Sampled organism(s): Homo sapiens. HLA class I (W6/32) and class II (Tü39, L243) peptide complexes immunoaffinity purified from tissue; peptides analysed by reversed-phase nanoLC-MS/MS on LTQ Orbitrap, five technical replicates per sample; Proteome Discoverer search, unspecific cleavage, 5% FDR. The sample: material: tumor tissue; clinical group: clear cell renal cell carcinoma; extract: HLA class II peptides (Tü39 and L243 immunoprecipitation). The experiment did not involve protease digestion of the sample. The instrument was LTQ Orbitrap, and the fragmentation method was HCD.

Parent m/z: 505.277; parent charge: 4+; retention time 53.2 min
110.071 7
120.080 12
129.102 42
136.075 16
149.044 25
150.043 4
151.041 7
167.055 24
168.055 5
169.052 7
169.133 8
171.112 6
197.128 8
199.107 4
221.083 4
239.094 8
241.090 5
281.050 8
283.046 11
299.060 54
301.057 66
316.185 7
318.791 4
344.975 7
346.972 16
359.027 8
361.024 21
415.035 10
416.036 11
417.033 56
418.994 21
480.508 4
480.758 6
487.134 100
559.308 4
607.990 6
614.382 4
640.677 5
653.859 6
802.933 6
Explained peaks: 316.19 (y3 +PVT), 614.38 (y6 +GIK), 607.99 (y17 3+), 480.51 (y18 4+ +P), 197.13 (b2 +VP), 169.13 (a2), 480.76 (y18 4+ iso1)
Peptide call: VPTGMKIMEMSAKGIKPVT
Conf.: 60%
Neutral mass: 2017.079 Da